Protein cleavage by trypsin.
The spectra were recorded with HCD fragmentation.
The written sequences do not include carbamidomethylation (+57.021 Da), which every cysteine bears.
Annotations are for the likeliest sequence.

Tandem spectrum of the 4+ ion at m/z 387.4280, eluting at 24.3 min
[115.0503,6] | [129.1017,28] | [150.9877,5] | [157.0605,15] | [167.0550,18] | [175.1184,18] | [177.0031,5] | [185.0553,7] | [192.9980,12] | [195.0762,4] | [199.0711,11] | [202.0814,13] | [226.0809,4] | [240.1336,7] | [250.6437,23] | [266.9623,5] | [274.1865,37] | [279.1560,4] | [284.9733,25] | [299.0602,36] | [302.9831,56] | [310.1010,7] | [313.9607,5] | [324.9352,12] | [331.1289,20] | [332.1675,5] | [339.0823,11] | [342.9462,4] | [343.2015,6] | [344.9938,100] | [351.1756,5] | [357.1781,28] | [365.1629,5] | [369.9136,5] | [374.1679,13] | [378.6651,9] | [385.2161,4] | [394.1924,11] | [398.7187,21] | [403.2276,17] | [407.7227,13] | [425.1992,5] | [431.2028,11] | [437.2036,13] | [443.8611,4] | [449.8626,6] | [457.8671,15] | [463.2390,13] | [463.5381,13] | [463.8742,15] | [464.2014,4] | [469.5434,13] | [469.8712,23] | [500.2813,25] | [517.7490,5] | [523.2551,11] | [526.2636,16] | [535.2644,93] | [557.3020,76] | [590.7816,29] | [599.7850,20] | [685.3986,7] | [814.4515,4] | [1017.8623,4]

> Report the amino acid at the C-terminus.
R, arginine.

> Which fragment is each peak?
- y1, 175.1184
- y2, 274.1865
- y3, 403.2276
- y4, 500.2813
- y4^2+, 250.6437
- y5, 557.3020
- y5^2+, 279.1560
- y6, 685.3986
- y6^2+, 343.2015
- y7^2+, 407.7227
- b2, 202.0814
- y3-H2O, 385.2161
- y7-H2O^2+, 398.7187
- y8-H2O^2+, 463.2390
- y10-H2O^2+, 535.2644
- y11-H2O^2+, 599.7850
- b2-NH3, 185.0553

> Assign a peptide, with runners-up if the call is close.
#1 SNEEGSEEKGPEVR: confident, 99%

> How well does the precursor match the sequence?
The error is -5.0 ppm, given a calculated m/z of 387.4299.

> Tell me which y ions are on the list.
y1, y2, y3, y4, y5, y6 and y7.

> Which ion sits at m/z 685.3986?
m/z 685.3986 is due to y6, that is, the last 6 residues (KGPEVR), charge 1+.